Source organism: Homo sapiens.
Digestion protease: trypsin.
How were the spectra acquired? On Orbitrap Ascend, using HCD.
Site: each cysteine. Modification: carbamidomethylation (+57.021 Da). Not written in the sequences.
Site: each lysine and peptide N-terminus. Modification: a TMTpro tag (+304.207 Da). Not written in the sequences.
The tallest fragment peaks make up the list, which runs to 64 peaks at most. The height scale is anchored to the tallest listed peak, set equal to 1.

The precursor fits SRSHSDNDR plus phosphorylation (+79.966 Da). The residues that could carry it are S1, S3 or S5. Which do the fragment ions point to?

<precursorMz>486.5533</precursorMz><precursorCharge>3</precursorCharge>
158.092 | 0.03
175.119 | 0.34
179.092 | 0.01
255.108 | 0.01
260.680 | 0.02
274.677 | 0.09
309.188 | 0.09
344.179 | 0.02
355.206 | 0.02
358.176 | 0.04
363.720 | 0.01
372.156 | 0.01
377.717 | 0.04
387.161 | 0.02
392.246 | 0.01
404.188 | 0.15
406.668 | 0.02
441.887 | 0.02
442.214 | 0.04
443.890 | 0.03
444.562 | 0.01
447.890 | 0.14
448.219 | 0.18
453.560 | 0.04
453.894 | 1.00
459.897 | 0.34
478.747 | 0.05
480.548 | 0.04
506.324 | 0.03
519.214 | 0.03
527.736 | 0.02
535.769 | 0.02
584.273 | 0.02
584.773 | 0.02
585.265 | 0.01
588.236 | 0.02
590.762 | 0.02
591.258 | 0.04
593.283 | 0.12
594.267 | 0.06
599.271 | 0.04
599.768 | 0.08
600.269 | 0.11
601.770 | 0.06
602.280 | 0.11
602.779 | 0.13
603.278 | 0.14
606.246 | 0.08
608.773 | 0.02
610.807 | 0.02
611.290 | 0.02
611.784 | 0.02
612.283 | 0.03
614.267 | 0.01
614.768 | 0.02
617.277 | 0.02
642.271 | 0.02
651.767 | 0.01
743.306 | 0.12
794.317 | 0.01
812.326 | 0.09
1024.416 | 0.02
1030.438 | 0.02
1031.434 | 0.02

Agreement with b(2)^2+ at 274.677 and b(1) at 392.246 is found for S3 but not for S1. Evidence: b(3)^2+ at 358.176, y(5) at 606.246 and y(6) at 743.306. Fits S3. Does not fit S5. The answer is S3, corresponding to SRS[Phospho]HSDNDR.

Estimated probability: 99%
Fragment ions: 175.12: y(1) | 404.19: y(3) | 519.21: y(4) | 606.25: y(5) | 743.31: y(6) | 372.16: y(6)^2+ | 392.25: b(1) | 274.68: b(2)^2+ | 358.18: b(3)^2+ | 527.74: b(6)^2+ | 642.27: b(8)^2+ | 158.09: y(1)-NH3 | 387.16: y(3)-NH3 | 588.24: y(5)-H2O | 812.33: y(7)-H3PO4 | 406.67: y(7)-H3PO4^2+ | 309.19: b(3)-H3PO4^2+ | 377.72: b(4)-H3PO4^2+ | 478.75: b(6)-H3PO4^2+ | 535.77: b(7)-H3PO4^2+ | 593.28: b(8)-H3PO4^2+ | 453.89: prec-H3PO4^3+ | 480.55: prec-H2O^3+